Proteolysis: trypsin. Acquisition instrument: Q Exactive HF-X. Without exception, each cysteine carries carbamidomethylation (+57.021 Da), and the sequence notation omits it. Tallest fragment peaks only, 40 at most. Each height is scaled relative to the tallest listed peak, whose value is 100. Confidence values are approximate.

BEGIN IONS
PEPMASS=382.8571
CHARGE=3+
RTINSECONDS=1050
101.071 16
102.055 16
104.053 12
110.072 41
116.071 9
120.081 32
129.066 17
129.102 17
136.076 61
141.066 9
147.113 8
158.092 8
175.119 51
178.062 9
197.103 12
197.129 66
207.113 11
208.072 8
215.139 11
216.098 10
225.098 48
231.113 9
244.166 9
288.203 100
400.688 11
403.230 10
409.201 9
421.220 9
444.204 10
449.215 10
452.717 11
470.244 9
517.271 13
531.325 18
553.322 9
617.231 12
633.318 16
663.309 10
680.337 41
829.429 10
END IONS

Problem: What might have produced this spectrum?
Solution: ELSHYNDIR
Estimated confidence: near certain, 99%

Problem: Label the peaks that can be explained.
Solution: y1 175.119, y2 288.203, y3 403.230, y4 517.271, y5 680.337, y6(2+) 409.201, y7(2+) 452.717, y1-17 158.092, y5-17 663.309, y6-17(2+) 400.688, y7-17(2+) 444.204, b4-18 449.215, a1 102.055, a2 215.139, internal-SH-28 197.103, internal-SH 225.098, immonium H 110.072, immonium Y 136.076